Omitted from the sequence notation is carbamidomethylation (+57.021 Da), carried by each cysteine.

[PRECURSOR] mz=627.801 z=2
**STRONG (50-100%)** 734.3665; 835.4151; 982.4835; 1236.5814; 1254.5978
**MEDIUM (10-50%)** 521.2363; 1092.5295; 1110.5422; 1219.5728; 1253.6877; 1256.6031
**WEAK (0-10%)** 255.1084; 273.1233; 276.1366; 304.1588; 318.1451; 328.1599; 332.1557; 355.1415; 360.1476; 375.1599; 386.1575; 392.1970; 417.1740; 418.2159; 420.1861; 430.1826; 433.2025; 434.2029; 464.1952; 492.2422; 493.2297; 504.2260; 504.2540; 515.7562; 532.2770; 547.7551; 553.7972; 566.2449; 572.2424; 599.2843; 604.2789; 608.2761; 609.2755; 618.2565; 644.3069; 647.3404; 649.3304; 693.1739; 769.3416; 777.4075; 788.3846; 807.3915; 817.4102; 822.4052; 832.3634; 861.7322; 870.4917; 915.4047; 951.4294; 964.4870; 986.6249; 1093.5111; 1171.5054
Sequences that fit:
1) GSQFTSK(hib)EER [90%]
PTMs: hydroxyisobutyrylation on K7
Bonds covered: 8 of 9
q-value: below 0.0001
Source protein: Structural maintenance of chromosomes protein 3 (Smc3, Q9CW03)
Residues: 382-391
Residues whose order the peaks leave open: E9-R10
Ion assignments: 835.4151 (y6+) | 982.4835 (y7+) | 1254.5978 (prec+) | 734.3665 (y5+) | 1110.5422 (y8+) | 1092.5295 (y8-H2O+) | 521.2363 (b5+) | 304.1588 (y2+) | 822.4052 (b7+) | 647.3404 (y4+) | 255.1084 (b3-H2O+) | 433.2025 (y3+) | 420.1861 (b4+) | 951.4294 (b8+) | 276.1366 (internal-QF) | 817.4102 (y6-H2O+) | 1093.5111 (y8-NH3+) | 599.2843 (y9++) | 608.2761 (b6+) | 418.2159 (y6++) | 964.4870 (y7-H2O+) | 273.1233 (b3+)

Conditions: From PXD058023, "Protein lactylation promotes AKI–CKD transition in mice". The sample comes from Mus musculus. Sample conditions: material: kidney. Protease: trypsin. Analysis was carried out on timsTOF Pro. Charge deconvolution was applied to those fragments whose charge was readable.